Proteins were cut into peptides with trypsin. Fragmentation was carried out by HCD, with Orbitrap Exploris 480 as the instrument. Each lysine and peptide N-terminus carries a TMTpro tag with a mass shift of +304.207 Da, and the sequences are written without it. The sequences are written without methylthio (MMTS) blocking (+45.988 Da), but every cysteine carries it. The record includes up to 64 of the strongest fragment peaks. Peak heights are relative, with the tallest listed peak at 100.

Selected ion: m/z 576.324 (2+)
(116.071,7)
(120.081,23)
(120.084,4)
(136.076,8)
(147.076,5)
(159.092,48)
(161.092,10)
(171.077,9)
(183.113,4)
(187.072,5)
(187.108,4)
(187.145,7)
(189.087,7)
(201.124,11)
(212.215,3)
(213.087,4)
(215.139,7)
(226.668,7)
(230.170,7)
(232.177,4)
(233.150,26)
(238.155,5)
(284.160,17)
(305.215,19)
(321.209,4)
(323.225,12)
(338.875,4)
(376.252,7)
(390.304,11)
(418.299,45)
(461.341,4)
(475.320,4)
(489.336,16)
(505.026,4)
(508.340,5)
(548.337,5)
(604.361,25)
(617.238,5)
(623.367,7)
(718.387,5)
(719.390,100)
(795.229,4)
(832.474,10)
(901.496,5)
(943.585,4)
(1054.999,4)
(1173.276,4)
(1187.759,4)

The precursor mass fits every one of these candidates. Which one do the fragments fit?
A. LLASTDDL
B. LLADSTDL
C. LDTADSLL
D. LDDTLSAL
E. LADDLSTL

Answer: E
Series b and y, matched ions: 1 for A, 1 for B, 1 for C, 1 for D and 6 for E.

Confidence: 99%
Explained peaks: 233.150 y2, 418.299 b1, 489.336 b2, 604.361 b3, 719.390 b4, 832.474 b5, 215.139 y2-H2O, 901.496 b6-H2O, 390.304 a1, 461.341 a2, 161.092 internal ST-CO, 171.077 internal ST-H2O, 183.113 internal LS-H2O, 187.072 internal AD, 189.087 internal ST, 201.124 internal LS, 305.215 intact tag